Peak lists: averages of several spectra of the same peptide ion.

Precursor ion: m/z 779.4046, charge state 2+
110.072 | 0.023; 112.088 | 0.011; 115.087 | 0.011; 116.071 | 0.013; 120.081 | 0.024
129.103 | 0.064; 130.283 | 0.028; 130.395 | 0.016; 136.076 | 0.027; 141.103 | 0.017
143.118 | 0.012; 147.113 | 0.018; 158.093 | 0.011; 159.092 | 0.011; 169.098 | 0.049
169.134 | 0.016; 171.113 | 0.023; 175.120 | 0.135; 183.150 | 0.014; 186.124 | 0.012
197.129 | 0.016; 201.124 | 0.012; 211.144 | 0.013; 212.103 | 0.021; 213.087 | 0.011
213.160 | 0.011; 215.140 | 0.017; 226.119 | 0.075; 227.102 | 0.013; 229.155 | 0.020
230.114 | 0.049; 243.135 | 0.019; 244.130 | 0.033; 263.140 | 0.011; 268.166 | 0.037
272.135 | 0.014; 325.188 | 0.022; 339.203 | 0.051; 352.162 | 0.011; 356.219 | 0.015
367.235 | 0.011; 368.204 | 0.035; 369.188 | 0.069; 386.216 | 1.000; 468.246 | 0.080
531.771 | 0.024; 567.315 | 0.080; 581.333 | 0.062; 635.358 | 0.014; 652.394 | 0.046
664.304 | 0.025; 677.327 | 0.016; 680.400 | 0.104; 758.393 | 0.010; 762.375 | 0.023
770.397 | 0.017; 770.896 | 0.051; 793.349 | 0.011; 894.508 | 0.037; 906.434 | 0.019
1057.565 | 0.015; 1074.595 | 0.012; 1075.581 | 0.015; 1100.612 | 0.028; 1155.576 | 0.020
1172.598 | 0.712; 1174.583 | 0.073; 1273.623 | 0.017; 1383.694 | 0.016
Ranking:
1. PAVVERLEYDPNR - 0.99
Mods: none
Theoretical neutral mass: 1556.7947 Da
Intensity explained: 68%
Bonds covered: 10 of 12
Protein match: Large ribosomal subunit protein uL2 (rplB, P60422)
Residues: 75-87
Taxon: Escherichia coli
Assignments:
386.22  y3
1172.60  b10
175.12  y1
369.19  y3-NH3
770.90  precursor-NH3++
169.10  b2
268.17  b3
894.51  b8
368.20  y3-H2O
136.08  imm(Y)
664.30  y5
531.77  y8++
171.11  int. AV
212.10  int. PN
1155.58  b10-NH3
243.14  int. LE
906.43  y7
141.10  a2
1273.62  y10-NH3
215.14  int. LE-CO
770.40  precursor-H2O++
1383.69  b12
1057.57  b9
635.36  b6-NH3
272.14  y2-NH3
143.12  int. AV-CO
793.35  y6
367.24  b4
158.09  y1-NH3
112.09  imm(R-NH3)
213.09  int. DP

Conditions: organism=Escherichia coli. Fragmented using HCD.